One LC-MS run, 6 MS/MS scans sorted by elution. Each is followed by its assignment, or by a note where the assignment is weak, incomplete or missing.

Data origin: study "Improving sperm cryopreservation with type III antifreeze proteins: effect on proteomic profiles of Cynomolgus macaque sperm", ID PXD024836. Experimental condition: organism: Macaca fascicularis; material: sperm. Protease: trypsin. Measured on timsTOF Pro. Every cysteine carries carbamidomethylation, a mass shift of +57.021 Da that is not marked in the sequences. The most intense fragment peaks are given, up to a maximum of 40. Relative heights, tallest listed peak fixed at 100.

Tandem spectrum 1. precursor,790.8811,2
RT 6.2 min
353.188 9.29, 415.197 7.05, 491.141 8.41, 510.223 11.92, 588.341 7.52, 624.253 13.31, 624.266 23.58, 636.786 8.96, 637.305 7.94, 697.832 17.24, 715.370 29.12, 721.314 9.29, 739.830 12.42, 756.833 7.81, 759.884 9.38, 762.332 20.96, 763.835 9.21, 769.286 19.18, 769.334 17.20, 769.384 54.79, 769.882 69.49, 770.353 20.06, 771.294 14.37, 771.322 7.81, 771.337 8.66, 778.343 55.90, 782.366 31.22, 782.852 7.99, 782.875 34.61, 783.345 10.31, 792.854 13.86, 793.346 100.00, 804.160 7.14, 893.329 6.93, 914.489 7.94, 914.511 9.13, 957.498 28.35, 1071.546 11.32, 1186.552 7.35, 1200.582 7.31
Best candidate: SVGHENPGSQELK[+43.0058]R (very likely)
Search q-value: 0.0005 | Observed mass: 1579.748 Da | Residues whose order the peaks leave open: S1-V2, G3-H4, S9-Q10, E11-R14
Assigned peaks:
510.22	b5
588.34	y4
624.27	b6
697.83	y12^2+
721.31	b7
778.34	b8
782.37	precursor-NH3^2+
957.50	y8
1071.55	y9
1200.58	y10

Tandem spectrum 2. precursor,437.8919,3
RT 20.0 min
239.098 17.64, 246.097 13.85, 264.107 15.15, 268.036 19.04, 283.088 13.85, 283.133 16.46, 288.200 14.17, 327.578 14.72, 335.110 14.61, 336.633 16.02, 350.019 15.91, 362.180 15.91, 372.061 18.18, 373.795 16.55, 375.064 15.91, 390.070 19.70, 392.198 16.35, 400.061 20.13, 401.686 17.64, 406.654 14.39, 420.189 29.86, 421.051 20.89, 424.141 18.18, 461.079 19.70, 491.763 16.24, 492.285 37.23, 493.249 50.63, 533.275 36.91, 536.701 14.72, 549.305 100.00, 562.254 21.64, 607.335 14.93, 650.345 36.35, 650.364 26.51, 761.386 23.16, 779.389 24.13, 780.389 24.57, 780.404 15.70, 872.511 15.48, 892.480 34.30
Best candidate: GAT[-18.0106]AHLETGGFIR (likely)
Observed mass: 1310.654 Da
Assigned peaks:
283.13	b4
288.20	y2
392.20	a5
401.69	b9-H2O^2+
420.19	b5
492.29	y4
533.28	b6
549.31	y5
650.36	y6
761.39	y7-H2O
779.39	y7
892.48	y8

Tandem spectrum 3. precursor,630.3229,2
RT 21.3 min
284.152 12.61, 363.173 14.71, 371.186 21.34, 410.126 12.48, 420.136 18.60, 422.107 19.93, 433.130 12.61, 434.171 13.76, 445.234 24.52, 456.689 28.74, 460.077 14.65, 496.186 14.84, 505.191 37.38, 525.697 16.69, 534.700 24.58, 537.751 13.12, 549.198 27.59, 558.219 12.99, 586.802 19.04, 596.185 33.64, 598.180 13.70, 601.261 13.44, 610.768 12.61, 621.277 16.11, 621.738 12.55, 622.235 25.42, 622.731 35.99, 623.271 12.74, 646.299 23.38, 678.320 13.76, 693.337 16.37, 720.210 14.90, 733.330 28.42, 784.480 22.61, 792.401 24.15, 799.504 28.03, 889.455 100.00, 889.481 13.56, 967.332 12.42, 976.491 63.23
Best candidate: SPVSPPQHWPK (likely)
Observed mass: 1258.631 Da
Assigned peaks:
284.15	b3
371.19	b4
445.23	y7^2+
586.80	y10^2+
678.32	y5-NH3
693.34	b7
792.40	y6
889.48	y7
976.49	y8

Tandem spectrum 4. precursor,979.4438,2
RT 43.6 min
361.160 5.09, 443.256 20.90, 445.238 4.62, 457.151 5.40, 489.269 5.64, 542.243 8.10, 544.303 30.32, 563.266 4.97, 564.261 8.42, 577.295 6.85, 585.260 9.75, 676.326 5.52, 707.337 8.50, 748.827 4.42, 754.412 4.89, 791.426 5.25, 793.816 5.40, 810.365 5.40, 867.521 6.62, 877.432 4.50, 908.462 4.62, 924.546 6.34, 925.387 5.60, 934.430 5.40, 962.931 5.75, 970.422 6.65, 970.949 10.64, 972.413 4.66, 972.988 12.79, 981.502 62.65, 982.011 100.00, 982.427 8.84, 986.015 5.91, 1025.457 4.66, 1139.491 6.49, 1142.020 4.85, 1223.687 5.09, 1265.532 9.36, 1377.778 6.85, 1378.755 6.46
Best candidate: LTTFNEIDM[+15.9949]SNIQEMR (likely)
Observed mass: 1956.873 Da
Assigned peaks:
445.24	b4-H2O
563.27	y4
577.30	b5
877.43	y7
970.95	precursor-NH3^2+
1139.49	y9
1265.53	b11-NH3

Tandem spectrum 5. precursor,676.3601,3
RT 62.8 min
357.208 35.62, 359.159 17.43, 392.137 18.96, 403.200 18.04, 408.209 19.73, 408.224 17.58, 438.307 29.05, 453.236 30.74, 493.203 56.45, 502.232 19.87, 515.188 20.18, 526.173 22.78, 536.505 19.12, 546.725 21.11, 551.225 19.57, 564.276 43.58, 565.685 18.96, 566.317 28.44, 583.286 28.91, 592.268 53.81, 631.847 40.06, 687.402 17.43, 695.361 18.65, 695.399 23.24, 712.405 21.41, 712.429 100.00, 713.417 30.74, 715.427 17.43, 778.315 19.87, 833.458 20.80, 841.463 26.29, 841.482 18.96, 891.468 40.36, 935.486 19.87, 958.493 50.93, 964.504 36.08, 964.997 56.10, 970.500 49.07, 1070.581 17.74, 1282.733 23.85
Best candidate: VFDE[-18.0106]FKPLVEEPQNLIK (long shot)
Observed mass: 2026.058 Da
Assigned peaks:
438.31	int KPLV
631.85	y11-NH3^2+
695.40	y6-NH3
712.43	y6
833.46	y14^2+
958.49	b8
964.50	y16^2+
965.00	y16^2+ M+1

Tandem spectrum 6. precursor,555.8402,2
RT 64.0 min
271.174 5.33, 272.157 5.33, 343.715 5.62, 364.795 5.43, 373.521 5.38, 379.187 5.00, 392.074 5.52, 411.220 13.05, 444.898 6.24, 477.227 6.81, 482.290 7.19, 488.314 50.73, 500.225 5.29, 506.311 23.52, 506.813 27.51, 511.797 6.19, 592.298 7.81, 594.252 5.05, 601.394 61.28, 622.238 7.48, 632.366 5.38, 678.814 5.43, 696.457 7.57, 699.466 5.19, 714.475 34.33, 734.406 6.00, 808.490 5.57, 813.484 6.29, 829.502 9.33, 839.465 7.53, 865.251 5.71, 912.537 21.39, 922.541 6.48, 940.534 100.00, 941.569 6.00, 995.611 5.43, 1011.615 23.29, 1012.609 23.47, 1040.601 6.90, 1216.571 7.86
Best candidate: VVT[-18.0106]DLISLIR (very likely)
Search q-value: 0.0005 | Observed mass: 1109.666 Da | Residues whose order the peaks leave open: S7-R10
Assigned peaks:
271.17	y2-NH3
379.19	b4-H2O
411.22	int VT[-18.0106]DL
488.31	y4
506.31	y9^2+
506.81	y9^2+ M+1
601.39	y5
696.46	y6-H2O
714.48	y6
829.50	y7
912.54	y8
1011.62	y9